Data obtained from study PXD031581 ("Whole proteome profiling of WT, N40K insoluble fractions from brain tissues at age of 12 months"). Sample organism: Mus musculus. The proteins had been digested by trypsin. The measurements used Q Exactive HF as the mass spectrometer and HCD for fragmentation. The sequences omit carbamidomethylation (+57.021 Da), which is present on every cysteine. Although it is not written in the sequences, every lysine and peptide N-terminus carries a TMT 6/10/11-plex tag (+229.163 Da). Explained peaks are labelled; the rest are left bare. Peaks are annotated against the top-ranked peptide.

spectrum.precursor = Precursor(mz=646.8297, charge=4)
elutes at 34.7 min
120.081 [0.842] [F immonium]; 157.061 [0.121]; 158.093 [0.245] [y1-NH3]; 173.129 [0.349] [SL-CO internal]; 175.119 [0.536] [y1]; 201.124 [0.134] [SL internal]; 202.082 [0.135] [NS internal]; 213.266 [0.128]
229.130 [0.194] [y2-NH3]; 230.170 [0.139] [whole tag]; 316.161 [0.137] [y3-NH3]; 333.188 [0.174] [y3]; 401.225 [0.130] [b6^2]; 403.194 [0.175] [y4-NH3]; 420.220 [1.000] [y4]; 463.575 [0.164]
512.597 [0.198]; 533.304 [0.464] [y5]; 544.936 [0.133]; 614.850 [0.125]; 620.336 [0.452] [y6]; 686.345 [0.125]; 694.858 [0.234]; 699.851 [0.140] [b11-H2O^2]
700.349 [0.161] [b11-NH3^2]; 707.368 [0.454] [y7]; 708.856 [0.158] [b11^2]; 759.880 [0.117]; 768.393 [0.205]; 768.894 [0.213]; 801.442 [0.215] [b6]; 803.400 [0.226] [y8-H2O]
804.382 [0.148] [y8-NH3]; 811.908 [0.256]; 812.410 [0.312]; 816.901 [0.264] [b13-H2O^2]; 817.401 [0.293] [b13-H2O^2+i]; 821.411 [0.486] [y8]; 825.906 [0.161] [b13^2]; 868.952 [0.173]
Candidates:
* RGVSGDREENSFSLNSSISSAR (prob. 90%)
Modified residues: only the fixed ones
Theoretical neutral mass: 2583.2840 Da
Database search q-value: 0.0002
Taxon: Mus musculus